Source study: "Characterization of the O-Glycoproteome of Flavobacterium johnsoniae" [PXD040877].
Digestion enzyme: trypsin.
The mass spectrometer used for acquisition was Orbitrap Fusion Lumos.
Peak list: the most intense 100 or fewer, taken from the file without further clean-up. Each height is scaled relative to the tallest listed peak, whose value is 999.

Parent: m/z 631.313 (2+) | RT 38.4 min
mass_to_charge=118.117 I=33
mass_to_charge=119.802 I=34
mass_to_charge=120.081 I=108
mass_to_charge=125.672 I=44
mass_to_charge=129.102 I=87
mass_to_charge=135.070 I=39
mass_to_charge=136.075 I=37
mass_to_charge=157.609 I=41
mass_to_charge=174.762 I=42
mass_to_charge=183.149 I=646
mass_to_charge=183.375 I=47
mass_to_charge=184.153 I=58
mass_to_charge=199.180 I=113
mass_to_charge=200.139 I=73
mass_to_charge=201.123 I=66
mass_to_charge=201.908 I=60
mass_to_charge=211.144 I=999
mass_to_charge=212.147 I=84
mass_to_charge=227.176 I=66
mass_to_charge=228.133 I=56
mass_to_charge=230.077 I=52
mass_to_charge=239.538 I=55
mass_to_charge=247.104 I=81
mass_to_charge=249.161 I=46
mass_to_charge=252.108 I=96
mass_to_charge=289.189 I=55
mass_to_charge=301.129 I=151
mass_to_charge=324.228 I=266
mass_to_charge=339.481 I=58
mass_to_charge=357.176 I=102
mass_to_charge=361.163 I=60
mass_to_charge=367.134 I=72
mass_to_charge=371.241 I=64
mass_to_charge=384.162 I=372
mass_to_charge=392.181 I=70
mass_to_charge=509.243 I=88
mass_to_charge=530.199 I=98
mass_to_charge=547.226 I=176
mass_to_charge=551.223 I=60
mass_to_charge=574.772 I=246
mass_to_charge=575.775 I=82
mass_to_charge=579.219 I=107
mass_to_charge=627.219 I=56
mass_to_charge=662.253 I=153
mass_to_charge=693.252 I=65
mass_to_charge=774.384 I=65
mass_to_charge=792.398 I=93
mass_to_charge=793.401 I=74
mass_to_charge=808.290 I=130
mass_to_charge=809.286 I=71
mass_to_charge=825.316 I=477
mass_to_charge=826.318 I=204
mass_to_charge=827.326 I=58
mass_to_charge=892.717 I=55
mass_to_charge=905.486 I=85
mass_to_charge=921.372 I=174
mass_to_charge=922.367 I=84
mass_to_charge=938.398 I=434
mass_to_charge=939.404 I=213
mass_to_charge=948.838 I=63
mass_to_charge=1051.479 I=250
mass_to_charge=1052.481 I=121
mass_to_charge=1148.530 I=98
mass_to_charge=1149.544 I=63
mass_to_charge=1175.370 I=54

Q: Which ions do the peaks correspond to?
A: 247.10 (y2 +NN); 384.16 (y3 +H); 547.23 (y4 +Y); 662.25 (y5 +D); 825.32 (y6 +Y); 938.40 (y7 +I); 1051.48 (y8 +L); 1148.53 (y9 +P); 574.77 (y9²⁺); 211.14 (b2 +IP); 324.23 (b3 +L); 230.08 (y2-NH3); 367.13 (y3-NH3); 530.20 (y4-NH3); 808.29 (y6-NH3); 921.37 (y7-NH3); 183.15 (a2); 199.18 (int. LI-CO); 227.18 (int. LI); 252.11 (int. HN); 301.13 (int. YH); 392.18 (int. IYD); 579.22 (int. YDYH); 136.08 (immonium Y); 184.15 (a2 13C); 212.15 (b2 13C); 809.29 (y6-NH3 13C); 826.32 (y6 13C); 827.33 (y6 13C2); 922.37 (y7-NH3 13C); 939.40 (y7 13C); 1052.48 (y8 13C)

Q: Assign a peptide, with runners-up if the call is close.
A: IPLIYDYHNN
Certainty: very high
Alternatives: none